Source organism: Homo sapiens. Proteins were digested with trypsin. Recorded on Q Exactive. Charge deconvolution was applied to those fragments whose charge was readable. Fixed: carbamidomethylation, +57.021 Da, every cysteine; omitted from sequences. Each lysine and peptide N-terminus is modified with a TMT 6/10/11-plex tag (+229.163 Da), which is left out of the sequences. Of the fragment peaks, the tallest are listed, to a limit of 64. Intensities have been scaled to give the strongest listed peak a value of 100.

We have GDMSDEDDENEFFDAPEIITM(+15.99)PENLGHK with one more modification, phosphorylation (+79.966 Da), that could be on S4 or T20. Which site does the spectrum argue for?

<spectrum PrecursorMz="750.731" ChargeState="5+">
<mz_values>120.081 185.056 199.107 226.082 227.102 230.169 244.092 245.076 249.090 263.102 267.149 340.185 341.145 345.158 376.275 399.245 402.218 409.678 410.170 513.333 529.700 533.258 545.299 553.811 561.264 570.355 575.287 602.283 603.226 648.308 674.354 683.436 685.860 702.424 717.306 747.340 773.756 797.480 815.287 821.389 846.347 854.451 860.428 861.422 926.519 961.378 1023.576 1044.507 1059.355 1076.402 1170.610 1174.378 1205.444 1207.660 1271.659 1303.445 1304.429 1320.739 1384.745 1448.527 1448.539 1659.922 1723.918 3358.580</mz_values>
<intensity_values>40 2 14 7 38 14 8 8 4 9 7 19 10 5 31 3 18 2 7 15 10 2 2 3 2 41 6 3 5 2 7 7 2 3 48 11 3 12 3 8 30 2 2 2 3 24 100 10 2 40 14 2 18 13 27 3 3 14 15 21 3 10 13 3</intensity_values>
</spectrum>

The position is S4, as in GDMS(+79.97)DEDDENEFFDAPEIITM(+15.99)PENLGHK. Evidence: y9 at 1271.659, y10 at 1384.745 and y13 at 1723.918. Fits S4. Does not fit T20.

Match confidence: 99%
Fragment assignments: {"imm F": 120.081, "int PE-CO": 199.107, "int EN-H2O": 226.082, "int PE": 227.102, "cleaved tag": 230.169, "int EN": 244.092, "int DE": 245.076, "int TM(+15.99)": 249.090, "int FD": 263.102, "int PEI": 340.185, "int PEN": 341.145, "y1": 376.275, "y5++": 399.245, "b2": 402.218, "int FFD": 410.170, "y2": 513.333, "b3": 533.258, "y3": 570.355, "b4-H3PO4": 602.283, "int PENLGH": 648.308, "y4": 683.436, "b5-H3PO4": 717.306, "y5": 797.480, "b5": 815.287, "b6-H3PO4": 846.347, "y6": 926.519, "b7-H3PO4": 961.378, "y7": 1023.576, "b7": 1059.355, "b8-H3PO4": 1076.402, "y8": 1170.610, "b8": 1174.378, "b9-H3PO4": 1205.444, "y9-CH4SO": 1207.660, "y9": 1271.659, "y10-CH4SO": 1320.739, "y10": 1384.745, "b11-H3PO4": 1448.527, "y13-CH4SO": 1659.922, "y13": 1723.918}